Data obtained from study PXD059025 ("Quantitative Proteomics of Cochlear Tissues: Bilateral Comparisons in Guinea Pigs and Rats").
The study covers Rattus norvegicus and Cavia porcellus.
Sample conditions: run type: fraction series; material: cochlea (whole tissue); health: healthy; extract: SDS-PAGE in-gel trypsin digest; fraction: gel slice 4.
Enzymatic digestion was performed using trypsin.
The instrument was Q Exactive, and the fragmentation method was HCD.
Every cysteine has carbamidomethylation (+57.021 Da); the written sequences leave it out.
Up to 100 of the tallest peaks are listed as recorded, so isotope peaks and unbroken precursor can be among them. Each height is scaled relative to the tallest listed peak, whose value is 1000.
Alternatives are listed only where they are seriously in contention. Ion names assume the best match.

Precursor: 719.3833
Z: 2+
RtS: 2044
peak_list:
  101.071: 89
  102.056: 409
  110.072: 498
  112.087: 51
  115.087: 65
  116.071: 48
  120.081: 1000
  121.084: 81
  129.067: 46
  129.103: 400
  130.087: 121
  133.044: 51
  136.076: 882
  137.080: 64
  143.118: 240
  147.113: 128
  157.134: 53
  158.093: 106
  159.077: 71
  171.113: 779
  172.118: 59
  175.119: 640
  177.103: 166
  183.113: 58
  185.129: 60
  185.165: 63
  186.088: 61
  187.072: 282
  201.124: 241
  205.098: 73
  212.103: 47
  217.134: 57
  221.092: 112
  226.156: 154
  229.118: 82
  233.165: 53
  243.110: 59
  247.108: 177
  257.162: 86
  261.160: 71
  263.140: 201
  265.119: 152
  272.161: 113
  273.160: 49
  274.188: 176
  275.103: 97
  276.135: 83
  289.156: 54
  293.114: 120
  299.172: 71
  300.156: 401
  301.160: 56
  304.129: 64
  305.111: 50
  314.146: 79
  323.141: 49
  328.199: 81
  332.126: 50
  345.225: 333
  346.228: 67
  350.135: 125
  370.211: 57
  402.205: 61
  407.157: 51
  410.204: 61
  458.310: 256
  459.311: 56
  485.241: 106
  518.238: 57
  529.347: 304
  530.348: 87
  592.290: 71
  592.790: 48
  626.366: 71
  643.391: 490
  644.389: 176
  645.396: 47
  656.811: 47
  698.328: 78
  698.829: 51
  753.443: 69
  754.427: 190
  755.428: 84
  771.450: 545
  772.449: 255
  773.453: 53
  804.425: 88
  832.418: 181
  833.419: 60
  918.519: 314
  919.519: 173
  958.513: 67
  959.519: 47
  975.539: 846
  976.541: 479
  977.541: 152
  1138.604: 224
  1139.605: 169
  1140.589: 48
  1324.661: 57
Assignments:
| m/z | ion |
|---|---|
| 175.119 | y1+ |
| 274.188 | y2+ |
| 345.225 | y3+ |
| 458.310 | y4+ |
| 529.347 | y5+ |
| 643.391 | y6+ |
| 771.450 | y7+ |
| 918.519 | y8+ |
| 975.539 | y9+ |
| 1138.604 | y10+ |
| 1324.661 | y12+ |
| 171.113 | b2+ |
| 300.156 | b3+ |
| 158.093 | y1-NH3+ |
| 257.162 | y2-NH3+ |
| 328.199 | y3-NH3+ |
| 626.366 | y6-NH3+ |
| 754.427 | y7-NH3+ |
| 958.513 | y9-NH3+ |
| 143.118 | a2+ |
| 272.161 | a3+ |
| 157.134 | int. AL-CO |
| 159.077 | int. GE-CO |
| 177.103 | int. GF-CO |
| 185.129 | int. AL |
| 186.088 | int. NA |
| 187.072 | int. GE |
| 205.098 | int. GF |
| 221.092 | int. YG |
| 243.110 | int. QN |
| 265.119 | int. EY-CO |
| 275.103 | int. EY-H2O |
| 276.135 | int. FQ |
| 293.114 | int. EY |
| 299.172 | int. NAL |
| 314.146 | int. QNA |
| 332.126 | int. GEY-H2O |
| 350.135 | int. GEY |
| 370.211 | int. NALA |
| 407.157 | int. GEYG |
| 101.071 | Q immonium |
| 102.056 | E immonium |
| 112.087 | R-NH3 immonium |
| 120.081 | F immonium |
| 136.076 | Y immonium |
| 121.084 | F immonium 13C |
| 137.080 | Y immonium 13C |
| 172.118 | b2+ 13C |
| 301.160 | b3+ 13C |
| 346.228 | y3+ 13C |
| 459.311 | y4+ 13C |
| 530.348 | y5+ 13C |
| 644.389 | y6+ 13C |
| 645.396 | y6+ 13C2 |
| 755.428 | y7-NH3+ 13C |
| 772.449 | y7+ 13C |
| 773.453 | y7+ 13C2 |
| 919.519 | y8+ 13C |
| 959.519 | y9-NH3+ 13C |
| 976.541 | y9+ 13C |
| 977.541 | y9+ 13C2 |
| 1139.605 | y10+ 13C |
Proposed sequence: LGEYGFQNALAVR
Probability: 99%
Lower-ranked matches: none close
Mods: none
Elemental formula: C65H100N18O19
Backbone bonds with an ion: 12 of 12
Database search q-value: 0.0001
Species: Cavia porcellus
Measured neutral mass: 1436.752 Da